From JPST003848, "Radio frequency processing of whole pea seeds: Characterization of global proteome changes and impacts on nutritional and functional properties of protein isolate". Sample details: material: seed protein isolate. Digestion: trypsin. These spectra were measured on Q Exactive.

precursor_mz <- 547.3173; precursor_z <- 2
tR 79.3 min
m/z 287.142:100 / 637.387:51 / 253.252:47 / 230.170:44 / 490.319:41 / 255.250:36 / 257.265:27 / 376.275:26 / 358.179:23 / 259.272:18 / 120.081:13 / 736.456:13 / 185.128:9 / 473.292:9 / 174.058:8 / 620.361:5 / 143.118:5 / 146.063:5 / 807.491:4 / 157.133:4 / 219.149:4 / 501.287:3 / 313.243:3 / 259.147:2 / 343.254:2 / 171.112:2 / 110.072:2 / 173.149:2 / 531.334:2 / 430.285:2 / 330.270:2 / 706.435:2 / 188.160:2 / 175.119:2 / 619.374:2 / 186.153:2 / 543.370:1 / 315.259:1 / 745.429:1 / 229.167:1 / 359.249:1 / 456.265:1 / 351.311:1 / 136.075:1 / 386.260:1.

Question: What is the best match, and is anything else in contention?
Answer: (ac)-MLAVFNK(tmt)
ID confidence: 0.99
Other possibilities: n/a

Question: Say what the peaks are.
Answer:
- 120.08: immonium F
- 143.12: internal AV-CO
- 146.06: a1
- 157.13: internal LA-CO
- 171.11: internal AV
- 174.06: b1
- 185.13: internal LA
- 230.17: tag ion
- 259.15: a2
- 287.14: b2
- 358.18: b3
- 359.25: y1-NH3
- 376.28: y1
- 473.29: y2-NH3
- 490.32: y2
- 619.37: y3-H2O
- 620.36: y3-NH3
- 637.39: y3
- 736.46: y4
- 807.49: y5

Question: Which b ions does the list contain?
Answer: b1, b2 and b3.

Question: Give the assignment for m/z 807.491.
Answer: mz=807.491; ion=y5; description=the last 5 residues (AVFNK), charge 1+

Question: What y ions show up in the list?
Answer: y1, y2, y3, y4 and y5.

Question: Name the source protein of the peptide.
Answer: DUF3700 domain-containing protein (KIW84_063299, A0A9D5A732, Pisum sativum), residues 1 to 7.